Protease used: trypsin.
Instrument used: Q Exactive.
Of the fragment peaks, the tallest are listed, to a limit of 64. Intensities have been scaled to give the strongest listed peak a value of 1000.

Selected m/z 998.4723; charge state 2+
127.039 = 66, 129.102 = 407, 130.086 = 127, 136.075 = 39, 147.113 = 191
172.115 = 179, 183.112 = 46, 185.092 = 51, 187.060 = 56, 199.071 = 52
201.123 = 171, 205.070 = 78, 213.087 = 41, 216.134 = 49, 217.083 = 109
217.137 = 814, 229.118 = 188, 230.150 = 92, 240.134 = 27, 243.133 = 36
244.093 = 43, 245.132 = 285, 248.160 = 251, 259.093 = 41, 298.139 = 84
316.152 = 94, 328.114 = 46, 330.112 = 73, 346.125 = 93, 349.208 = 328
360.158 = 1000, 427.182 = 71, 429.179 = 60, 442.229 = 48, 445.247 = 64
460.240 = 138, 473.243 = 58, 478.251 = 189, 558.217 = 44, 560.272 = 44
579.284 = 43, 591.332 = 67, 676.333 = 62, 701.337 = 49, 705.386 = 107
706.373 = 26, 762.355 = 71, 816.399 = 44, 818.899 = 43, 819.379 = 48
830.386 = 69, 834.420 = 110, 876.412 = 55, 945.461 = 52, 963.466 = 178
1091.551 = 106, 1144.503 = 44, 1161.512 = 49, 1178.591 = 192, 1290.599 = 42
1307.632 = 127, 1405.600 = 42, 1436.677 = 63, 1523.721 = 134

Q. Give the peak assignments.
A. 147.113 (y1 +K), 248.160 (y2 +T), 349.208 (y3 +T), 478.251 (y4 +E), 591.332 (y5 +I), 834.420 (y7 +EN), 963.466 (y8 +E), 1091.551 (y9 +K), 1178.591 (y10 +S), 1307.632 (y11 +E), 1436.677 (y12 +E), 762.355 (y13^2 +S), 818.899 (y14^2 +L), 876.412 (y15^2 +D), 245.132 (b2 +MI), 360.158 (b3 +D), 473.243 (b4 +L), 560.272 (b5 +S), 129.102 (y1-H2O), 130.086 (y1-NH3), 230.150 (y2-H2O), 460.240 (y4-H2O), 945.461 (y8-H2O), 1290.599 (y11-NH3), 217.137 (a2), 445.247 (a4), 183.112 (internal-LS-H2O), 199.071 (internal-SE-H2O), 201.123 (internal-LS), 216.134 (internal-SK), 217.083 (internal-SE), 229.118 (internal-ID), 243.133 (internal-IE), 244.093 (internal-EN), 259.093 (internal-EE), 298.139 (internal-DLS-H2O), 316.152 (internal-DLS), 328.114 (internal-SEE-H2O), 346.125 (internal-SEE)

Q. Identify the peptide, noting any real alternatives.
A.
#1 MIDLSEESKEENIETTK - 99%

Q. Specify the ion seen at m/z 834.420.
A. Ion y7 is the peak at m/z 834.420: the last 7 residues (ENIETTK), charge 1+.

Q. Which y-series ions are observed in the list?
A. y1, y2, y3, y4, y5, y7, y8, y9, y10, y11, y12, y13, y14 and y15.